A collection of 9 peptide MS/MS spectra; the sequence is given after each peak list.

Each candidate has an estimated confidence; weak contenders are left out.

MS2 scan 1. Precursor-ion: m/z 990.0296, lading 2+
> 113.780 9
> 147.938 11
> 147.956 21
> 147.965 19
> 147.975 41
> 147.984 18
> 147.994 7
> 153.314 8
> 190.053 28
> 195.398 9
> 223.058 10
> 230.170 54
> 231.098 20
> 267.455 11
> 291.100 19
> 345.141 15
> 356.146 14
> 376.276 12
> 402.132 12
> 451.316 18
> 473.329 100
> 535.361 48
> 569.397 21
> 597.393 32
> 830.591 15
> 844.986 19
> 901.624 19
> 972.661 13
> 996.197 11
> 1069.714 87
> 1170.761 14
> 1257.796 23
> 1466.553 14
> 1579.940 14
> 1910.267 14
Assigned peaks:
| m/z | ion |
|---|---|
| 376.276 | y1 |
| 473.329 | y2 |
| 830.591 | y3 |
| 901.624 | y4 |
| 972.661 | y5 |
| 1069.714 | y6 |
| 1170.761 | y7 |
| 1257.796 | y8 |
| 844.986 | y12^2 |
| 190.053 | b1 |
| 291.100 | b2 |
| 356.146 | b3-CH4SO |
| 402.132 | b3-H2O |
| 231.098 | internal TE |
| 345.141 | internal TEN |
| 597.393 | internal PAAK[+229.1629] |
| 230.170 | intact tag |
Leading candidate: [+42.0106]-M[+15.9949]TENSTSTPAAK[+229.1629]PK[+229.1629]
P(correct): 0.99
Mods: acetylation on the N-terminus, oxidation on M1, a TMT 6/10/11-plex tag on K12 and a TMT 6/10/11-plex tag on K14; Theoretical neutral mass: 1978.0447 Da; Error: -0.0 ppm; Matched intensity: 62%

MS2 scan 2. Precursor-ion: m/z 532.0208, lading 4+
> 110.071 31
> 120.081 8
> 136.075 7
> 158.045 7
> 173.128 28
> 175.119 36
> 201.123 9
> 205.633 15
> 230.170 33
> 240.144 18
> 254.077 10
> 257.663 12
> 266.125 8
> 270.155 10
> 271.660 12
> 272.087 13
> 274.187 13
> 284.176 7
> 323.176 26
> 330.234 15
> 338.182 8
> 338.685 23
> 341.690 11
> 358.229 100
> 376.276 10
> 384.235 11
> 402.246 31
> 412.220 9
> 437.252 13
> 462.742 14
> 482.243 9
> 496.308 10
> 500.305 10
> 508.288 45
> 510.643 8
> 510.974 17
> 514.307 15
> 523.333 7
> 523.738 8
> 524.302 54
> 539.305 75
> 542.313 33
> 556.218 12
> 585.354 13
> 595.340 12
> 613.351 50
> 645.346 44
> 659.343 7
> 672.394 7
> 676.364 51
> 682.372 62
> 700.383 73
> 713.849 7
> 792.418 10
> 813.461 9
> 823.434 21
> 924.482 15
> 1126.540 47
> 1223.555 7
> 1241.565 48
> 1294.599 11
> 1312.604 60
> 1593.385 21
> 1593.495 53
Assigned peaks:
| m/z | ion |
|---|---|
| 175.119 | y1 |
| 274.187 | y2 |
| 402.246 | y3 |
| 539.305 | y4 |
| 270.155 | y4^2 |
| 676.364 | y5 |
| 338.685 | y5^2 |
| 823.434 | y6 |
| 412.220 | y6^2 |
| 924.482 | y7 |
| 462.742 | y7^2 |
| 1126.540 | y9 |
| 1241.565 | y10 |
| 1312.604 | y11 |
| 358.229 | b1 |
| 542.313 | b3 |
| 613.351 | b4 |
| 700.383 | b5 |
| 813.461 | b6 |
| 384.235 | y3-H2O |
| 659.343 | y5-NH3 |
| 1223.555 | y10-H2O |
| 1294.599 | y11-H2O |
| 524.302 | b3-H2O |
| 595.340 | b4-H2O |
| 682.372 | b5-H2O |
| 330.234 | a1 |
| 585.354 | a4 |
| 173.128 | internal SL-CO |
| 201.123 | internal SL |
| 266.125 | internal HQ |
| 110.071 | imm. H |
| 120.081 | imm. F |
| 230.170 | intact tag |
Leading candidate: [+229.1629]-QPSASLADSDTFHHQVR
P(correct): 0.99
Mods: a TMT 6/10/11-plex tag on the N-terminus; Theoretical neutral mass: 2124.0551 Da; Error: -0.5 ppm; Matched intensity: 70%

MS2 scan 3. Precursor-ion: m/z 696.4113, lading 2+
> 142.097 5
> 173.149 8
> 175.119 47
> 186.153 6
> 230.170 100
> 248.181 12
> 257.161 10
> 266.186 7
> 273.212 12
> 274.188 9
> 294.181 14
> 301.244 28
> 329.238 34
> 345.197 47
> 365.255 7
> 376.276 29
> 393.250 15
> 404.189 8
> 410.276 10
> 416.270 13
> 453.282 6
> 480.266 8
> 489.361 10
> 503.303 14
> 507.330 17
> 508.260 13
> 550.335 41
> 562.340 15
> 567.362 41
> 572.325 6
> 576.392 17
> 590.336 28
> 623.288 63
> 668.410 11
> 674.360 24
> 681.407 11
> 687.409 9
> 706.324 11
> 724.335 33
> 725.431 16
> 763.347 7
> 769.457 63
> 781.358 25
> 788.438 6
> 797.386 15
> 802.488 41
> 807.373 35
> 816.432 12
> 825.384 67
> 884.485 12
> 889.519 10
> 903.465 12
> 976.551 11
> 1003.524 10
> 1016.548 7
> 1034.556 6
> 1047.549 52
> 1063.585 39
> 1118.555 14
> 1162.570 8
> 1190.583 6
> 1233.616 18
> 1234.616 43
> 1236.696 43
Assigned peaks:
| m/z | ion |
|---|---|
| 376.276 | y1 |
| 489.361 | y2 |
| 576.392 | y3 |
| 802.488 | y5 |
| 889.519 | y6 |
| 976.551 | y7 |
| 1063.585 | y8 |
| 329.238 | b1 |
| 416.270 | b2 |
| 503.303 | b3 |
| 590.336 | b4 |
| 816.432 | b6 |
| 903.465 | b7 |
| 1016.548 | b8 |
| 480.266 | y7-NH3^2 |
| 572.325 | b4-H2O |
| 301.244 | a1 |
| 562.340 | a4 |
| 788.438 | a6 |
| 687.409 | parent-H2O^2 |
| 230.170 | intact tag |
Leading candidate: [+229.1629]-VSSSPESLK[+229.1629]
P(correct): 0.99
Mods: a TMT 6/10/11-plex tag on the N-terminus and a TMT 6/10/11-plex tag on K9; Theoretical neutral mass: 1390.8073 Da; Error: +0.5 ppm; Matched intensity: 33%

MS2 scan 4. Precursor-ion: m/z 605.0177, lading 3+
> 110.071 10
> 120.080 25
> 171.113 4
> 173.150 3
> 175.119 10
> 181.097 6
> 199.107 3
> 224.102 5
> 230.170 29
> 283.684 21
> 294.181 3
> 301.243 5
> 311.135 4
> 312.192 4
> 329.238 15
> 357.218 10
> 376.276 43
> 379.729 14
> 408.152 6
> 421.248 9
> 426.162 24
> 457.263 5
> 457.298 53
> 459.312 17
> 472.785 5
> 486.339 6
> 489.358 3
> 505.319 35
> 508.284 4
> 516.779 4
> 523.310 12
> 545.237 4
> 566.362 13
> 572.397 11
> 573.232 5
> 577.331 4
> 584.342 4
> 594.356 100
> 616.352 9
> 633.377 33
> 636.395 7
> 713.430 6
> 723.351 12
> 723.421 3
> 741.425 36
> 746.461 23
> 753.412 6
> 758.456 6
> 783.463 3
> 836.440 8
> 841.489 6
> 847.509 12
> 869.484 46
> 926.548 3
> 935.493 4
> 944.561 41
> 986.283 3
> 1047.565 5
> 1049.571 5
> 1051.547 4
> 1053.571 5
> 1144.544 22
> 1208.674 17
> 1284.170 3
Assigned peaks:
| m/z | ion |
|---|---|
| 376.276 | y1 |
| 505.319 | y2 |
| 633.377 | y3 |
| 746.461 | y4 |
| 847.509 | y5 |
| 944.561 | y6 |
| 472.785 | y6^2 |
| 329.238 | b1 |
| 457.298 | b2 |
| 594.356 | b3 |
| 741.425 | b4 |
| 869.484 | b5 |
| 616.352 | y3-NH3 |
| 926.548 | y6-H2O |
| 577.331 | b3-NH3 |
| 723.421 | b4-H2O |
| 1049.571 | b7-H2O |
| 301.243 | a1 |
| 566.362 | a3 |
| 713.430 | a4 |
| 841.489 | a5 |
| 171.113 | internal PT-CO |
| 181.097 | internal PT-H2O |
| 199.107 | internal PT |
| 294.181 | internal PTL-H2O |
| 312.192 | internal PTL |
| 110.071 | imm. H |
| 120.080 | imm. F |
| 230.170 | intact tag |
Leading candidate: [+229.1629]-VQHFQPTLQEK[+229.1629]
P(correct): 0.99
Mods: a TMT 6/10/11-plex tag on the N-terminus and a TMT 6/10/11-plex tag on K11; Theoretical neutral mass: 1812.0300 Da; Error: +0.7 ppm; Matched intensity: 67%

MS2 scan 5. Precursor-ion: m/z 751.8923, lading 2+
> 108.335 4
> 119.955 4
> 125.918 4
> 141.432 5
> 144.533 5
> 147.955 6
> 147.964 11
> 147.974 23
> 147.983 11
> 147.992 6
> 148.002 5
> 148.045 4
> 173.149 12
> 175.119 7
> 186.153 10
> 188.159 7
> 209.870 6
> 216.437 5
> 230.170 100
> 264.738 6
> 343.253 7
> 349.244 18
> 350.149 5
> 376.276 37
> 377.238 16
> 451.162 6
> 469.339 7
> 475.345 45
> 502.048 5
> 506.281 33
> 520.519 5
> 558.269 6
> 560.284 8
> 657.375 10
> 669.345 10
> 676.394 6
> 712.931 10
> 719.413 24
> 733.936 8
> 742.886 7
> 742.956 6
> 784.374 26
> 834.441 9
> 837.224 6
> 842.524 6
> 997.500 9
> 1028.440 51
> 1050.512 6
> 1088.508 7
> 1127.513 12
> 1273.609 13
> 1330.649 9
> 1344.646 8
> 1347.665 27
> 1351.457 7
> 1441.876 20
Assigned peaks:
| m/z | ion |
|---|---|
| 376.276 | y1 |
| 475.345 | y2 |
| 719.413 | y4 |
| 834.441 | y5 |
| 997.500 | y6 |
| 377.238 | b1 |
| 506.281 | b2 |
| 669.345 | b3 |
| 784.374 | b4 |
| 1028.440 | b6 |
| 1127.513 | b7 |
| 349.244 | a1 |
| 742.886 | parent-H2O^2 |
| 230.170 | intact tag |
Leading candidate: [+229.1629]-FEYDEDVK[+229.1629]
P(correct): 0.99
Mods: a TMT 6/10/11-plex tag on the N-terminus and a TMT 6/10/11-plex tag on K8; Theoretical neutral mass: 1501.7706 Da; Error: -0.4 ppm; Matched intensity: 54%

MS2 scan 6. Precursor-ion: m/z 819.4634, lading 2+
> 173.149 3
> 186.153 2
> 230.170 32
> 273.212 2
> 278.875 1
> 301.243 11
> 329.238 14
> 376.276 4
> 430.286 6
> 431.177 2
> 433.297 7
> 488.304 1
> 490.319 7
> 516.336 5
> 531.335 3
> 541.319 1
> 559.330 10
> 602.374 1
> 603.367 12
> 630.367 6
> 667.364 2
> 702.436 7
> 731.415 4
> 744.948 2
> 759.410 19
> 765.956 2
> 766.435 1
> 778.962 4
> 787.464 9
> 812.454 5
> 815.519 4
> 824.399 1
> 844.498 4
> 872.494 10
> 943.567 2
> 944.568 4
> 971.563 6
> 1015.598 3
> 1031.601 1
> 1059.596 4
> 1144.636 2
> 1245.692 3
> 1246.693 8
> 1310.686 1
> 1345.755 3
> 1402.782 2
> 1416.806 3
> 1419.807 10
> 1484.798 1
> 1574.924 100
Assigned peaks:
| m/z | ion |
|---|---|
| 376.276 | y1 |
| 433.297 | y2 |
| 667.364 | y4 |
| 766.435 | y5 |
| 329.238 | b1 |
| 430.286 | b2 |
| 559.330 | b3 |
| 630.367 | b4 |
| 759.410 | b5 |
| 872.494 | b6 |
| 971.563 | b7 |
| 516.336 | y3-CH4SO |
| 603.367 | y4-CH4SO |
| 702.436 | y5-CH4SO |
| 815.519 | y6-CH4SO |
| 944.568 | y7-CH4SO |
| 1015.598 | y8-CH4SO |
| 1144.636 | y9-CH4SO |
| 1245.692 | y10-CH4SO |
| 541.319 | b3-H2O |
| 301.243 | a1 |
| 531.335 | a3 |
| 602.374 | a4 |
| 731.415 | a5 |
| 844.498 | a6 |
| 943.567 | a7 |
| 787.464 | parent-CH4SO^2 |
| 431.177 | internal TEAE |
| 230.170 | intact tag |
Leading candidate: [+229.1629]-VTEAEIVSM[+15.9949]GK[+229.1629]
P(correct): 0.99
Mods: a TMT 6/10/11-plex tag on the N-terminus, oxidation on M9 and a TMT 6/10/11-plex tag on K11; Theoretical neutral mass: 1636.9112 Da; Error: +0.7 ppm; Matched intensity: 54%

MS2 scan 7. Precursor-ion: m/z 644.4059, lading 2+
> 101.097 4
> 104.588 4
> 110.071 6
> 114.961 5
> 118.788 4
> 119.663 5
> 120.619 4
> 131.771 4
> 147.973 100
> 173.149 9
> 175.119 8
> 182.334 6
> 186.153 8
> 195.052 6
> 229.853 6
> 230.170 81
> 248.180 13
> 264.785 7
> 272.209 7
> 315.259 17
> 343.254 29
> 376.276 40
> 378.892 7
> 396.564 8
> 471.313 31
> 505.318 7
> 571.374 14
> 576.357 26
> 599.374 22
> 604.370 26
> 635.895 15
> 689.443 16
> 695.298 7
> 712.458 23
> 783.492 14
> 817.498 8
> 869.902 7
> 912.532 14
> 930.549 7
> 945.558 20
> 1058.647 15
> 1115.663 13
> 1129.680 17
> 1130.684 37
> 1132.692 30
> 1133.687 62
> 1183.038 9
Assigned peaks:
| m/z | ion |
|---|---|
| 376.276 | y1 |
| 505.318 | y2 |
| 576.357 | y3 |
| 689.443 | y4 |
| 817.498 | y5 |
| 945.558 | y6 |
| 343.254 | b1 |
| 471.313 | b2 |
| 599.374 | b3 |
| 712.458 | b4 |
| 783.492 | b5 |
| 912.532 | b6 |
| 315.259 | a1 |
| 571.374 | a3 |
| 635.895 | parent-NH3^2 |
| 230.170 | intact tag |
Leading candidate: [+229.1629]-LQQLAEK[+229.1629]
P(correct): 0.99
Mods: a TMT 6/10/11-plex tag on the N-terminus and a TMT 6/10/11-plex tag on K7; Theoretical neutral mass: 1286.7964 Da; Error: +0.7 ppm; Matched intensity: 46%

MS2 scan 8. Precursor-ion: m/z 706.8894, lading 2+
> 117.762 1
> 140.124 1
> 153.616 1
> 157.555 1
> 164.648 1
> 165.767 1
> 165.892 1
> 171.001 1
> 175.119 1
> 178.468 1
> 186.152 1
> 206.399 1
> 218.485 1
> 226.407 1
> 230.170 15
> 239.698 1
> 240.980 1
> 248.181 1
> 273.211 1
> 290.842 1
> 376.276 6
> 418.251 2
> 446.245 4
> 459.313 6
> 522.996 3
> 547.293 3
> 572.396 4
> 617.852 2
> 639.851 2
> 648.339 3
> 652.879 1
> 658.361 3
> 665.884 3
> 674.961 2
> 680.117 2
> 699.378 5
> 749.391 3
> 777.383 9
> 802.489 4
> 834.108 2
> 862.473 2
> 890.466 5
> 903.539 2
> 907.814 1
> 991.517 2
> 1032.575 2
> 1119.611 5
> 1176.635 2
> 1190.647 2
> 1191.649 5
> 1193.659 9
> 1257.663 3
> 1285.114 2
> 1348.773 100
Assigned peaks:
| m/z | ion |
|---|---|
| 376.276 | y1 |
| 446.245 | b2 |
| 547.293 | b3 |
| 648.339 | b4 |
| 777.383 | b5 |
| 890.466 | b6 |
| 459.313 | y2-CH4SO |
| 572.396 | y3-CH4SO |
| 802.489 | y5-CH4SO |
| 903.539 | y6-CH4SO |
| 1032.575 | y7-CH4SO |
| 418.251 | a2 |
| 749.391 | a5 |
| 862.473 | a6 |
| 230.170 | intact tag |
Leading candidate: [+229.1629]-SETTELM[+15.9949]K[+229.1629]
P(correct): 0.90
Mods: a TMT 6/10/11-plex tag on the N-terminus, oxidation on M7 and a TMT 6/10/11-plex tag on K8; Theoretical neutral mass: 1411.7634 Da; Error: +0.6 ppm; Matched intensity: 28%

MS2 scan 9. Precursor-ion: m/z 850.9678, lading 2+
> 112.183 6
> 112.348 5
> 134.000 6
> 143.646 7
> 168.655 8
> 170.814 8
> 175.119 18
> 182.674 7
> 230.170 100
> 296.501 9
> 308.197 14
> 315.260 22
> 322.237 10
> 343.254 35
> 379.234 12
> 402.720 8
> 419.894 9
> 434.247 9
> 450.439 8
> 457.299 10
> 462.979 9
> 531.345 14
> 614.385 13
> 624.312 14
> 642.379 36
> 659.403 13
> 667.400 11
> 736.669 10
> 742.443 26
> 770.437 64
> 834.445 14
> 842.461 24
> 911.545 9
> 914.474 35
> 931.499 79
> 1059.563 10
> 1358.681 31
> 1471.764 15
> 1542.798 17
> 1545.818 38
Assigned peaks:
| m/z | ion |
|---|---|
| 175.119 | y1 |
| 624.312 | y5 |
| 834.445 | y7 |
| 931.499 | y8 |
| 1059.563 | y9 |
| 1358.681 | y12 |
| 343.254 | b1 |
| 457.299 | b2 |
| 642.379 | b4 |
| 770.437 | b5 |
| 914.474 | y8-NH3 |
| 315.260 | a1 |
| 614.385 | a4 |
| 742.443 | a5 |
| 842.461 | parent-NH3^2 |
| 308.197 | internal PPL |
| 379.234 | internal PPLA |
| 230.170 | intact tag |
Leading candidate: [+229.1629]-LNGQQPPLASQYR
P(correct): 0.99
Mods: a TMT 6/10/11-plex tag on the N-terminus; Theoretical neutral mass: 1699.9209 Da; Error: +0.1 ppm; Matched intensity: 70%

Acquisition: The sample comes from Canis lupus familiaris. The enzyme used for digestion was trypsin. Data were collected on Orbitrap Fusion Lumos.